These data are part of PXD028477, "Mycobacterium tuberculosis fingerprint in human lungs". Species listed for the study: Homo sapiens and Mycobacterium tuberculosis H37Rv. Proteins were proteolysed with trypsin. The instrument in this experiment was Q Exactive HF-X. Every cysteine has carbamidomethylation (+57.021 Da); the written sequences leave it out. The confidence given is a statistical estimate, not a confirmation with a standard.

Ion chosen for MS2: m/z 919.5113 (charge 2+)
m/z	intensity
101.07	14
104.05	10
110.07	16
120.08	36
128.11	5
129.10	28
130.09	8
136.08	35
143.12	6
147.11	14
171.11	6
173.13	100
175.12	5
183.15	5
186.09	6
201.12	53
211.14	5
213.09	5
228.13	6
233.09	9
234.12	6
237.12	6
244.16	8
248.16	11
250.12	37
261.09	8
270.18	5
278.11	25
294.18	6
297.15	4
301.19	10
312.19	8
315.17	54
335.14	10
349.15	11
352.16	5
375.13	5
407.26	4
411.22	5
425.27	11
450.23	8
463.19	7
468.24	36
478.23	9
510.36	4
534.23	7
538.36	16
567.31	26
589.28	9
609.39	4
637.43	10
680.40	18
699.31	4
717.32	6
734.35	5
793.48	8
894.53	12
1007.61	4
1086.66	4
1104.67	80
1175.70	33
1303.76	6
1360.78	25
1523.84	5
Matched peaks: 101.07 (Q immonium) | 129.10 (y1-18) | 130.09 (y1-17) | 136.08 (Y immonium) | 147.11 (y1) | 173.13 (a2) | 183.15 (internal PL-28) | 186.09 (internal GQ) | 201.12 (b2) | 211.14 (internal PL) | 228.13 (internal IN) | 248.16 (y2) | 250.12 (internal NY-28) | 270.18 (internal LVG) | 278.11 (internal NY) | 294.18 (internal PLT-18) | 297.15 (b3-18) | 312.19 (internal PLT) | 315.17 (b3) | 335.14 (internal NYG) | 349.15 (internal YGQ) | 411.22 (y3) | 425.27 (internal PLTL) | 450.23 (y4-18) | 463.19 (internal NYGQ) | 468.24 (y4) | 478.23 (b4) | 538.36 (internal PLTLL) | 567.31 (y5) | 637.43 (internal PLTLLV) | 680.40 (y6) | 717.32 (b7-17) | 734.35 (b7) | 793.48 (y7) | 894.53 (y8) | 1007.61 (y9) | 1086.66 (y10-18) | 1104.67 (y10) | 1175.70 (y11) | 1303.76 (y12) | 1360.78 (y13) | 1523.84 (y14)
First choice: SINYGQAPLTLLVGYTK - secure
Mods: none | Formula: C85H136N20O25 | Calculated mass: 1836.9985 Da | Share of listed intensity explained: 81% | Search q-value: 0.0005 | Species: Bos taurus